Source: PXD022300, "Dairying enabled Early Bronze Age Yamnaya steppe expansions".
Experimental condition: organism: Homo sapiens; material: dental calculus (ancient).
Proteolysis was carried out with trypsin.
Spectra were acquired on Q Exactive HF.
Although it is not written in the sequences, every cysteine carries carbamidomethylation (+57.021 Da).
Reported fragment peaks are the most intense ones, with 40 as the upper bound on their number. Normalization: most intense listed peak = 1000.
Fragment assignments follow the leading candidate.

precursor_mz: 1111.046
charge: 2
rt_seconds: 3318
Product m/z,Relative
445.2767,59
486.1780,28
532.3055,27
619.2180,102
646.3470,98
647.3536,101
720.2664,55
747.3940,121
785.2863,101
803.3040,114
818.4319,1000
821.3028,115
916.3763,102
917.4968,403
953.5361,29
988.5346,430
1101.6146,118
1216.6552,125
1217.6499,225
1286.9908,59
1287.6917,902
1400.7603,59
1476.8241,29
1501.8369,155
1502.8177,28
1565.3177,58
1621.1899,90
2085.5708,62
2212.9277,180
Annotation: 988.5346 -> y10 | 1101.6146 -> y11 | 1216.6552 -> y12 | 1287.6917 -> y13 | 1400.7603 -> y14 | 1501.8369 -> y15 | 619.2180 -> b6 | 720.2664 -> b7 | 821.3028 -> b8 | 486.1780 -> b5-H2O | 803.3040 -> b8-H2O | 916.3763 -> b9-H2O
First choice: SGETEDTTIADLSVAVN[Deamidated]AGQ[Deamidated]IK - 0.75
Neutral mass: 2220.077 Da